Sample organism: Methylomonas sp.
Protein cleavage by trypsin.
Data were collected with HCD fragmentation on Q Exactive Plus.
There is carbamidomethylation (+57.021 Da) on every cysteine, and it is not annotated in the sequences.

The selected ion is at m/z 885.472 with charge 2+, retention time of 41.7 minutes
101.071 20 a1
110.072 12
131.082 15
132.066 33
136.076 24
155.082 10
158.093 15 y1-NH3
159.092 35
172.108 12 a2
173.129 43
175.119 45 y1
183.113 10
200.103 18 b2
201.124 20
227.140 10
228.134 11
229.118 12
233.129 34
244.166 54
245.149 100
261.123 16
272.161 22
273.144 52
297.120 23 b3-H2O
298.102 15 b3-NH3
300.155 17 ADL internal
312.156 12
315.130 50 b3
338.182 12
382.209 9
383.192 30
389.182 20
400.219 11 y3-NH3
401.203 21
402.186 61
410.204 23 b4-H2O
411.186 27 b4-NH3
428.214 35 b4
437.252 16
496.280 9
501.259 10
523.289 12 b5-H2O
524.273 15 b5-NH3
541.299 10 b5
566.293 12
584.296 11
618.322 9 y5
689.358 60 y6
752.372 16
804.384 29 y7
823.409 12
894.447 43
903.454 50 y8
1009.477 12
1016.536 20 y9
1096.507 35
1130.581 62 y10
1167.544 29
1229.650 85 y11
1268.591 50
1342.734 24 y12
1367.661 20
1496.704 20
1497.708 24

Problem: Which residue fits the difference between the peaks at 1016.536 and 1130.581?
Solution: The gap amounts to 114.045; the matching residue is asparagine (N) at residue mass 114.043.

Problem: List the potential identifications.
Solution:
1. QADLIVNIVDASNIER [very high]

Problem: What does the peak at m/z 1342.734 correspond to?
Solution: That's y12 at m/z 1342.734, in other words the last 12 residues (IVNIVDASNIER), charge 1+.

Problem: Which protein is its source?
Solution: Ferrous iron transport protein B (A1356_19005, A0AA91D9N3, Methylomonas koyamae), residues 87 to 102 (other genes whose proteins hold it: 1).

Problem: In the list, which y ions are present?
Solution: y1, y5, y6, y7, y8, y9, y10, y11 and y12.